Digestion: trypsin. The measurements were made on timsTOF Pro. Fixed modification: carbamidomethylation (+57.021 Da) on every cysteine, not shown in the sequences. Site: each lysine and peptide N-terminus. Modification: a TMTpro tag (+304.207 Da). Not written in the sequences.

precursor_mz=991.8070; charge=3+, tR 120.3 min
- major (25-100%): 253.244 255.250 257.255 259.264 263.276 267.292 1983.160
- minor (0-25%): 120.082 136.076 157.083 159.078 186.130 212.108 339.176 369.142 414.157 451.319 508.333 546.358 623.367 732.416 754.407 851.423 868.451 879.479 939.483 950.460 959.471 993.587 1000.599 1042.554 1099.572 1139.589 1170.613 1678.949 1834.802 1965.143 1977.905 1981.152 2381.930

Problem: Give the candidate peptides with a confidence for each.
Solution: {"QIGEFYGATECNCSIANMDGK": "99%"}

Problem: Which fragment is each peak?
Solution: 120.082 = immonium F | 136.076 = immonium Y | 451.319 = y1 | 508.333 = y2 | 546.358 = b2 | 623.367 = y3 | 732.416 = b4 | 754.407 = y4 | 851.423 = y5-17 | 868.451 = y5 | 879.479 = b5 | 939.483 = y6 | 1042.554 = b6 | 1099.572 = b7 | 1139.589 = y8 | 1170.613 = b8 | 1834.802 = b13

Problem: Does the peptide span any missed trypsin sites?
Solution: Zero.

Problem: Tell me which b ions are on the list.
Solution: b2, b4, b5, b6, b7, b8 and b13.

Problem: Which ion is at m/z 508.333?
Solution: Peak at m/z 508.333, assigned y2: the last 2 residues (GK), charge 1+.

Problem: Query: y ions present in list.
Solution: y1, y2, y3, y4, y5, y6 and y8.